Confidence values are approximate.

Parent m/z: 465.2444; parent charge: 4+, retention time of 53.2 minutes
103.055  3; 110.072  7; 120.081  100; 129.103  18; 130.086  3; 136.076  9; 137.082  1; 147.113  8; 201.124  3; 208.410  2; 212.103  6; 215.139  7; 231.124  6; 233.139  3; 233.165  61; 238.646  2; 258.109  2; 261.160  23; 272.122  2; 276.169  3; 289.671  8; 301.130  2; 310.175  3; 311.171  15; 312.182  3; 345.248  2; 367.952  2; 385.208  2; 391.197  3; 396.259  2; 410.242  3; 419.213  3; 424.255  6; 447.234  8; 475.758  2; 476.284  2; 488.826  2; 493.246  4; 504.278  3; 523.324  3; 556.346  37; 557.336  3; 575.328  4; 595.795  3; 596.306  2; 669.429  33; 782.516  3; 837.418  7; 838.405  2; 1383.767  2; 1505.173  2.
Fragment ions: 110.072 is immonium H, 120.081 is immonium F, 129.103 is y1-H2O, 130.086 is y1-NH3, 136.076 is immonium Y, 147.113 is y1, 276.169 is b2, 310.175 is y2, 391.197 is b3, 419.213 is y6++, 447.234 is y3, 475.758 is y7++, 476.284 is a4, 504.278 is b4, 575.328 is y4, 595.795 is y9-NH3++, 837.418 is y6
Call: FKDIFQEIFDKHYK
ID confidence: 0.99
Alternative assignments: -
Modified residues: none
Elemental formula: C90H128N20O23
Calculated monoisotopic mass: 1856.9461 Da
Intensity explained: 42%
Backbone bonds with an ion: 9 of 13
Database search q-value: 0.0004
Source protein: Isocitrate dehydrogenase [NADP], mitochondrial (IDH2, P48735)
Residues: 262-275
Protein's organism: Homo sapiens
Precursor neutral mass: 1856.948 Da

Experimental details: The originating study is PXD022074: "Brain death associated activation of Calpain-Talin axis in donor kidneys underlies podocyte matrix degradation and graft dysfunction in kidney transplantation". The sample was taken from Homo sapiens. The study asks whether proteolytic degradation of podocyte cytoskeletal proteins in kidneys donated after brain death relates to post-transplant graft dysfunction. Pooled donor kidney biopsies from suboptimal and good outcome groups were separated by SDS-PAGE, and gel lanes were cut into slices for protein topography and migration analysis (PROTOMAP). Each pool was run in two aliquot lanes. Recorded for this sample: run type: fraction series; material: kidney cortex biopsy, pooled; fraction: gel slice 16. Enzymatic digestion was performed using trypsin. Data acquired on Q Exactive HF.